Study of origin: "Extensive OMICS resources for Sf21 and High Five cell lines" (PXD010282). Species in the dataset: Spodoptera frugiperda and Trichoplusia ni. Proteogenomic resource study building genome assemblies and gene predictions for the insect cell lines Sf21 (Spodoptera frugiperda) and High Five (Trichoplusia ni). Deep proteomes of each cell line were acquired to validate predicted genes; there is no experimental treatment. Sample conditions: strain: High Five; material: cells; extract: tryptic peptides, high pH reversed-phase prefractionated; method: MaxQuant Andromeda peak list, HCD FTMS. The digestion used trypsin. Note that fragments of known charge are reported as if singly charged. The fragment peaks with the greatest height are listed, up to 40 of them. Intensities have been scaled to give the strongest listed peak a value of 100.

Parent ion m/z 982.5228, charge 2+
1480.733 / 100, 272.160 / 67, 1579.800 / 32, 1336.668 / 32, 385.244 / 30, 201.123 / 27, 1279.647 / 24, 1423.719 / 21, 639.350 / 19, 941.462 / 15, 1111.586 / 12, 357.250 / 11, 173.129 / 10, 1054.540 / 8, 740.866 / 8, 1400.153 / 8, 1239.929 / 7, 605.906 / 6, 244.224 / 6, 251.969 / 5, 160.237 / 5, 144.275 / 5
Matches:
#1 TVAIVGSGPAGLAC(+57.02)AHQLNK - 99%
PTMs: carbamidomethylation on C14
Intensity explained: 91%
Measured neutral mass: 1963.031 Da
Order not shown by the fragments: T1-V2, P9-A10, A13-A15, H16-K20
Peak identities:
y15	1480.733
b3	272.160
y16	1579.800
y13	1336.668
b4	385.244
b2	201.123
y12	1279.647
y14	1423.719
y5	639.350
y8	941.462
y10	1111.586
a4	357.250
a2	173.129
y9	1054.540
y15++	740.866